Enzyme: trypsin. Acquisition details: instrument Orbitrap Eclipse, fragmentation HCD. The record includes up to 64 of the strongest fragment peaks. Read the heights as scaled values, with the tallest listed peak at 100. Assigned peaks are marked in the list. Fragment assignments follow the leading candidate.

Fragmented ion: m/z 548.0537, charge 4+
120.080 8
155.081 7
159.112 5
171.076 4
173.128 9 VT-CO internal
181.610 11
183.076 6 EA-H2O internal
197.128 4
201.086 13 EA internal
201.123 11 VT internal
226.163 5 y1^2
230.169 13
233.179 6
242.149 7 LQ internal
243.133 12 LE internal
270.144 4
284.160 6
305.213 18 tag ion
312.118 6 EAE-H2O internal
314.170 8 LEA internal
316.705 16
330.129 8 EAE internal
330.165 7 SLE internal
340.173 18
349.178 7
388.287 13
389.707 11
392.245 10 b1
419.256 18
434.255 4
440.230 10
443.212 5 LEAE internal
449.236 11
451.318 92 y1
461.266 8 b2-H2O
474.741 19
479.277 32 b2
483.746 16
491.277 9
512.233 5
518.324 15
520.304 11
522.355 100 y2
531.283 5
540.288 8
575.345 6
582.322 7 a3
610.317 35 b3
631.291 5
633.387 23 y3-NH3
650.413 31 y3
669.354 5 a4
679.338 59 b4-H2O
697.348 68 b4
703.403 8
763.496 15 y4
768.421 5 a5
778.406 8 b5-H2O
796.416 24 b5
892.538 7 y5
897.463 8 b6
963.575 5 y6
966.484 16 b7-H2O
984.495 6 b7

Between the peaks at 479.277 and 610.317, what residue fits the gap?
gap=131.040; residue=methionine (M); residue mass=131.040

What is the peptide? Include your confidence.
[TMTpro]-SSMSVTSLEAELQAK[TMTpro] (99%)

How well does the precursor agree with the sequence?
Computed m/z 548.0549, giving -2.3 ppm error.

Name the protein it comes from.
Sideroflexin-1 (SFXN1, Q9H9B4), residues 291 to 305.